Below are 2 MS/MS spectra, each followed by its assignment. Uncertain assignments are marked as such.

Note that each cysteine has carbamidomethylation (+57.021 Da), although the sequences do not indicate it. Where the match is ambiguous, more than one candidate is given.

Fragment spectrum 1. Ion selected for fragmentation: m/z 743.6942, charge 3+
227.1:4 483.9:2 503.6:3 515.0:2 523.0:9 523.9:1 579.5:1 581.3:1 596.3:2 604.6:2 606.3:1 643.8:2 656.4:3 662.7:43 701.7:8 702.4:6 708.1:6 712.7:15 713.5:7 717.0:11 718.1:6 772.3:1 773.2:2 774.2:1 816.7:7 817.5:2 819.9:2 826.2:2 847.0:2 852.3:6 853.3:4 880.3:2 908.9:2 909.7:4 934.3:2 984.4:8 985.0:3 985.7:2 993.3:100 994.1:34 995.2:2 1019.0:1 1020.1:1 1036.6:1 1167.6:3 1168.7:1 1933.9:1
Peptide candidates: unidentified

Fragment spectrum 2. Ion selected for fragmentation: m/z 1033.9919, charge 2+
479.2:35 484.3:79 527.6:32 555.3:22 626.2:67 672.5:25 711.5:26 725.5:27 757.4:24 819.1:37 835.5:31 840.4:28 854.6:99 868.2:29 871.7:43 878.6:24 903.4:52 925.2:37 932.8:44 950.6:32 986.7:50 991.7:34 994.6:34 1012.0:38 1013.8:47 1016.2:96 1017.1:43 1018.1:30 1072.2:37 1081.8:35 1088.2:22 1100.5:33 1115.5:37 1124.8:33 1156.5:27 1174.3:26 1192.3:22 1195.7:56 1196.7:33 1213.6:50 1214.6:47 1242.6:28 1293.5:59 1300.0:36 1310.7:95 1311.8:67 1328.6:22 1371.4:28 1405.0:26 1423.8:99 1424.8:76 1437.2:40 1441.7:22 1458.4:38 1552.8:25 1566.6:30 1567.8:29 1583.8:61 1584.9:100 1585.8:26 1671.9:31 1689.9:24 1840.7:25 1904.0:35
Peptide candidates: {"[+27.9949]-LSQGM[+15.9949]PVNDDLCFSRKR": "very low, 20%", "LS[+27.9949]QGM[+15.9949]PVNDDLCFSRKR": "very low, 10%", "none of these": "medium, 70%"}
The peaks do not settle the modification site.
Fragment assignments for the leading candidate:
* 1310.7 = y10
* 1311.8 = y10+i
* 986.7 = b9
* 871.7 = b8
* 1081.8 = y8
* 757.4 = b7

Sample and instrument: Digestion: trypsin. Instrument = LTQ Orbitrap Velos. MS2 resolution: low (0.5 m/z tolerance).